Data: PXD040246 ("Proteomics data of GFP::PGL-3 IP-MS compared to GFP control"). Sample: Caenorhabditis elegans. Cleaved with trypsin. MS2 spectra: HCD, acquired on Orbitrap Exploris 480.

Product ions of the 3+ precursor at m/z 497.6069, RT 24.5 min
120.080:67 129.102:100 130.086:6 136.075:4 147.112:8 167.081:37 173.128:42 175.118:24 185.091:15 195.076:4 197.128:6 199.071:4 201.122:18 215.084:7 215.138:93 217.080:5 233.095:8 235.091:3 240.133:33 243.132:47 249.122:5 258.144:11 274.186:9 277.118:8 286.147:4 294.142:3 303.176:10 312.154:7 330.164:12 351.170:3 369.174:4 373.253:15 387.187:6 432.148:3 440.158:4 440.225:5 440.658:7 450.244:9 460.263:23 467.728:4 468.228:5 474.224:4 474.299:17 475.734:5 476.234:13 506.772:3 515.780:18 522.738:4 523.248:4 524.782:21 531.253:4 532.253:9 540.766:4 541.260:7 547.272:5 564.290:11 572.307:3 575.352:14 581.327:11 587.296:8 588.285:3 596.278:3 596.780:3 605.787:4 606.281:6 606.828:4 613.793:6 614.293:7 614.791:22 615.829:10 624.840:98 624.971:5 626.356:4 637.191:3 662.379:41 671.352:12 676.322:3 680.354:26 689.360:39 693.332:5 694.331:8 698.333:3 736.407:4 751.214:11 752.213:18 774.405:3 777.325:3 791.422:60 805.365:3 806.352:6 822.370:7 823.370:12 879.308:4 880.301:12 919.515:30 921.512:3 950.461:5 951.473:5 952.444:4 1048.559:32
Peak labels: 173.128 = SI-CO internal | 175.118 = y1 | 199.071 = ES-H2O internal | 201.122 = SI internal | 215.138 = a2 | 217.080 = ES internal | 240.133 = EK-H2O internal | 243.132 = b2 | 258.144 = EK internal | 274.186 = y2 | 312.154 = b3-H2O | 330.164 = b3 | 369.174 = EKE-H2O internal | 373.253 = y3 | 387.187 = EKE internal | 460.263 = y8^2+ | 474.299 = y4 | 515.780 = y9-H2O^2+ | 524.782 = y9^2+ | 575.352 = y5 | 581.327 = y10^2+ | 615.829 = y11-H2O^2+ | 624.840 = y11^2+ | 662.379 = y6 | 680.354 = y12-H2O^2+ | 689.360 = y12^2+ | 791.422 = y7 | 919.515 = y8 | 1048.559 = y9
Sequence: LESIEKESTTVVR
Estimated confidence: 50%
Not ruled out: LESLEKESTTVVR (confidence 50%)
Mass alone cannot separate the I and L versions.
Neutral mass: 1489.799 Da